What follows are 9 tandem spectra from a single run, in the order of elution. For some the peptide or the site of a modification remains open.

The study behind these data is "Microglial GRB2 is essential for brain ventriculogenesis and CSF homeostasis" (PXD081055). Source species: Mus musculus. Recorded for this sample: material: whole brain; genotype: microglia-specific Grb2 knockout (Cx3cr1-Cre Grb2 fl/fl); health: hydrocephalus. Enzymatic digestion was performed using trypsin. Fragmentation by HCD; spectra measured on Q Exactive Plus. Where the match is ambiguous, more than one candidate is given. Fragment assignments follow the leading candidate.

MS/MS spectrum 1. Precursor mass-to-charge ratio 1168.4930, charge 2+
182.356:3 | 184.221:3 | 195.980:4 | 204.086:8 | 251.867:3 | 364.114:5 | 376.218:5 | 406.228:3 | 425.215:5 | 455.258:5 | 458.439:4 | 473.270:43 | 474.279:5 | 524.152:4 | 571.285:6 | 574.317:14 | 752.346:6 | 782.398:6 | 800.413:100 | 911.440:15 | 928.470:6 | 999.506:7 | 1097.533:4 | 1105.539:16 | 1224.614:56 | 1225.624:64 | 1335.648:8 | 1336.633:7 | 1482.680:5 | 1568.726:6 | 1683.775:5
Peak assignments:
800.41  y7
1225.62  y11 13C
1224.61  y11
473.27  y4
911.44  y8-NH3
574.32  y5
1335.65  y12-NH3
999.51  y9
928.47  y8
782.40  y7-H2O
364.11  b3
376.22  y3
425.22  int. QPQA
455.26  y4-H2O
Candidate: SEM(ox)C(cam)ENSEQPQAQPETPTQK with an M+1 precursor [45%]; or SEM(ox)C(cam)EN(deam)SEQPQAQPETPTQK [40%]; or SEM(ox)C(cam)ENSEQ(deam)PQAQPETPTQK [10%]
A deamidated peptide is hard to tell from a heavier isotope of the unmodified one.

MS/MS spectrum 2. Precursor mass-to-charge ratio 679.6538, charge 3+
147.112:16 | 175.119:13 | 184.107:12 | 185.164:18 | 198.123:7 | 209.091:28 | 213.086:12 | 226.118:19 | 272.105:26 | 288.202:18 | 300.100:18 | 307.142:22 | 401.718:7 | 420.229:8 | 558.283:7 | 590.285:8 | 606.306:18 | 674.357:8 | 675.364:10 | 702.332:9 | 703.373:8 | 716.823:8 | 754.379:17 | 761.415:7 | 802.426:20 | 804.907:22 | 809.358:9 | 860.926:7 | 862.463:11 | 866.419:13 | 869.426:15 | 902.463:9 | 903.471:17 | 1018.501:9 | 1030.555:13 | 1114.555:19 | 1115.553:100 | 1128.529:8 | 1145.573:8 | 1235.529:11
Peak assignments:
272.11  a3
804.91  y13²⁺
307.14  y2
802.43  y6
606.31  y4
300.10  b3
754.38  y12²⁺
147.11  y1
869.43  y14²⁺
1235.53  b11
809.36  b14²⁺
420.23  y3
401.72  y6²⁺
860.93  y14-NH3²⁺
Candidate: C(pyrocam)GVETSNNRPHPVWLC(cam)K [70%]

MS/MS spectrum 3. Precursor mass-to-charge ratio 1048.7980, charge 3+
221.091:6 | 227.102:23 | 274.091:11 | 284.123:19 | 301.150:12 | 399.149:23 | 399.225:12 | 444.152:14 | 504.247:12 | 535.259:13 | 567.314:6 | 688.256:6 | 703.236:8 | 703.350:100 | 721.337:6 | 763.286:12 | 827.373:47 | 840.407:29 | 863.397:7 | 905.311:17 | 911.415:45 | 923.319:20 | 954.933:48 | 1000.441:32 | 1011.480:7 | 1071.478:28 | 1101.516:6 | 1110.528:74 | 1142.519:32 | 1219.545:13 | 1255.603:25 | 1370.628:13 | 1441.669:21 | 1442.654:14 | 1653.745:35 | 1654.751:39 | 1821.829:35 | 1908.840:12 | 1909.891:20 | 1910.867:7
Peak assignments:
703.35  y6
1110.53  y21²⁺
954.93  y18²⁺
827.37  y15²⁺
911.42  y17²⁺
1654.75  y15 13C
1653.75  y15
1821.83  y17
1142.52  y10
1000.44  y8
840.41  y7
1071.48  y9
1255.60  y11
227.10  int. PE
399.15  int. PDAD
1441.67  y13
923.32  b9
284.12  int. GPE
905.31  b9-H2O
444.15  int. PEGC(cam)
1370.63  y12
535.26  y4
1908.84  y18
399.23  int. PTIS
763.29  b8
1011.48  y19²⁺
688.26  b7-H2O
221.09  b2
721.34  y13²⁺
567.31  int. PTISPA
1101.52  y21-H2O²⁺
Candidate: GYDSGPEGC(cam)PTISPAPDADLAAC(cam)HPASWSR with an M+2 precursor [99%]
Bonds covered: 16 of 29

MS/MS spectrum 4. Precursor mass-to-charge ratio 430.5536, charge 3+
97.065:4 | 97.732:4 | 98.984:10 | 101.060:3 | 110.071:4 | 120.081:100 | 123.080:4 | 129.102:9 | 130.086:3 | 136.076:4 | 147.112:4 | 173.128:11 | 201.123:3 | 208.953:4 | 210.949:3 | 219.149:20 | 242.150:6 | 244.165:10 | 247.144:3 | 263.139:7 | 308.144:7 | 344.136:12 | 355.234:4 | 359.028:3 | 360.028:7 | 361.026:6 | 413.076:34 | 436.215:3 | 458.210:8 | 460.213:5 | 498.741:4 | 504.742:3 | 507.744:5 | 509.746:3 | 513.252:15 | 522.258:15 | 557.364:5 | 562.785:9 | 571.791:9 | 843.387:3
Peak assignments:
120.08  F immonium
219.15  a2
522.26  y9²⁺
513.25  y9-H2O²⁺
173.13  int. SI-CO
244.17  y2
562.79  y10-H2O²⁺
129.10  y1-H2O
571.79  y10²⁺
147.11  y1
843.39  y7
130.09  y1-NH3
247.14  b2
201.12  int. SI
Candidate: FVSISDLFVPK, carrying a calcium ion in place of two protons (+37.947 Da) at an undetermined site [90%]

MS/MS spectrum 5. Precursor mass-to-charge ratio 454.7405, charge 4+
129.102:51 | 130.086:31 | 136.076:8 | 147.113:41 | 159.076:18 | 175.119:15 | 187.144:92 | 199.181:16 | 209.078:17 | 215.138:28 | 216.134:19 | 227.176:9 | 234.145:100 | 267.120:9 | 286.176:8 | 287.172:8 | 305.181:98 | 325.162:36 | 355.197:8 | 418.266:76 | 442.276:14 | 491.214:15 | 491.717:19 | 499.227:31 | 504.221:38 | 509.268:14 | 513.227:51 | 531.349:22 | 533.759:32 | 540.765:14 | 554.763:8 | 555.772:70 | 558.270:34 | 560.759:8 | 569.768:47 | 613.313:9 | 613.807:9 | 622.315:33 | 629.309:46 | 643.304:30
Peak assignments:
234.15  y2
305.18  y3
187.14  a2
418.27  y4
129.10  y1-H2O
147.11  y1
622.32  y11²⁺
130.09  y1-NH3
215.14  b2
531.35  y5
216.13  y2-H2O
159.08  int. AS
199.18  int. II-CO
227.18  int. II
613.81  y11-NH3²⁺
613.31  y11-H2O²⁺
287.17  y3-H2O
355.20  b4-H2O
286.18  b3
Candidate: TLASLSPETSLFIIASK plus a calcium ion in place of two protons (+37.947 Da), site not determined [90%]

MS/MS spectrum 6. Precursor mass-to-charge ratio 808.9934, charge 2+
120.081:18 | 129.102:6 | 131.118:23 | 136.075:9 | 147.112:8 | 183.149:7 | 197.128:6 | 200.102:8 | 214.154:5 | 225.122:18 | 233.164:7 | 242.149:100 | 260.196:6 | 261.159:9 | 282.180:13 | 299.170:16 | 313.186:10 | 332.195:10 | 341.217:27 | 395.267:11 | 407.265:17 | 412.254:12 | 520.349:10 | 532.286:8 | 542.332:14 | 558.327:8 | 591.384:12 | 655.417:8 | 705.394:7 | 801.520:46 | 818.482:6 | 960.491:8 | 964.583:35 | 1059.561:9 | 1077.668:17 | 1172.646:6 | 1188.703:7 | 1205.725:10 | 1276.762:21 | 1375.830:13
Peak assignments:
242.15  b2
801.52  y7
964.58  y8
341.22  b3
1276.76  y11
120.08  F immonium
225.12  b2-NH3
407.27  y3
1077.67  y9
299.17  int. QVA
542.33  int. PIAIF
1375.83  y12
282.18  int. PIA
412.25  b4
591.38  y5
395.27  int. PIAI
332.20  int. AIF
313.19  int. AQL
1205.73  y10
520.35  y4
136.08  Y immonium
261.16  int. IF
200.10  int. AQ
655.42  int. PIAIFI
147.11  y1
1188.70  y10-NH3
233.16  int. IF-CO
129.10  y1-H2O
260.20  y2
214.15  a2
Candidate: LQVAQLYPIAIFIK [99%]
Bonds covered: 11 of 13

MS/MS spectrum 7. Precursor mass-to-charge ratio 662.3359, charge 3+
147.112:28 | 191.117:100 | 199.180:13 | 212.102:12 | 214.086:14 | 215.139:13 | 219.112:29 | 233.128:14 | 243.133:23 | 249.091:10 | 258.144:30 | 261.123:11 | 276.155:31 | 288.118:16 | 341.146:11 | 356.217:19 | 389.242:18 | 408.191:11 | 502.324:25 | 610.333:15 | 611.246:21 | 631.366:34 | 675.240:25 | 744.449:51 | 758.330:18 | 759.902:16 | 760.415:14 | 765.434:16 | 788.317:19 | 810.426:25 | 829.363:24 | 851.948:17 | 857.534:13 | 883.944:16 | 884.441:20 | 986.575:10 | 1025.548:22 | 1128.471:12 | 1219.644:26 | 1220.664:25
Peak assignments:
191.12  a2
744.45  y6
631.37  y5
276.16  y2
258.14  y2-H2O
219.11  b2
147.11  y1
810.43  y14²⁺
502.32  y4
675.24  b6
243.13  int. EL
611.25  b6-CH4SO
884.44  y15²⁺ 13C
356.22  int. ELI
788.32  b7
389.24  y3
851.95  y15-CH4SO²⁺
759.90  y13²⁺
883.94  y15²⁺
857.53  y7
215.14  int. EL-CO
1128.47  b10
212.10  int. PN
341.15  int. PNE
249.09  int. M(ox)T
986.58  y8
Candidate: AFM(ox)TADLPNELIELLEK with a sodium ion in place of a proton (+21.982 Da) (unlocalised) [90%]

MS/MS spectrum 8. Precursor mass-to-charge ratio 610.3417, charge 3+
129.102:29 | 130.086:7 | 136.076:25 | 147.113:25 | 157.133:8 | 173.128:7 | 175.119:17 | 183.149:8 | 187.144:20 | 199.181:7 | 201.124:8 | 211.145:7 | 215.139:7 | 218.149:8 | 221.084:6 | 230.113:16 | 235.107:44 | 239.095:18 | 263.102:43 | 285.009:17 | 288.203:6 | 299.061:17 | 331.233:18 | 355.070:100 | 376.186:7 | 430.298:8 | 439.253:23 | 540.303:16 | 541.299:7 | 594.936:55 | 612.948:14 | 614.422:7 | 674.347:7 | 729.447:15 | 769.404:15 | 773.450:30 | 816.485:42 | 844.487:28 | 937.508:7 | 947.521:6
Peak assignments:
816.49  y8
129.10  y1-H2O
147.11  y1
439.25  int. PLLD
331.23  y3
230.11  b2
769.40  b7
729.45  y7
201.12  y2-NH3
430.30  y4
218.15  y2
130.09  y1-NH3
541.30  b5
614.42  y6
947.52  y9
Candidate: TQTPLLDLMSDALVLAK [99%]
Bonds covered: 11 of 16

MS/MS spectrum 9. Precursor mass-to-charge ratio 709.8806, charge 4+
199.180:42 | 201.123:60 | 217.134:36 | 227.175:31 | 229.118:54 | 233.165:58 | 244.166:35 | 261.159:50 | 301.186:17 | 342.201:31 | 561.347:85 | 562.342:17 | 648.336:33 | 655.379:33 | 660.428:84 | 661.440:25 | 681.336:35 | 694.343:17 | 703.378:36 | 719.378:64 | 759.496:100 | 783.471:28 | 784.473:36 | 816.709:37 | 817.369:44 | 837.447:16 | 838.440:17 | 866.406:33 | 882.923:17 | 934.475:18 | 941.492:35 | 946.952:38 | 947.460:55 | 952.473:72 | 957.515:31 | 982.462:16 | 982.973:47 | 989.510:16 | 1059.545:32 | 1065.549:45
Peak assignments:
759.50  y7
660.43  y6
233.17  a2
947.46  b17²⁺ 13C
261.16  b2
946.95  b17²⁺
882.92  b15²⁺
982.46  b18²⁺
Candidate: LFLNEDDKPHNPMVNAGAIVVTSLIK with an M+1 precursor [55%]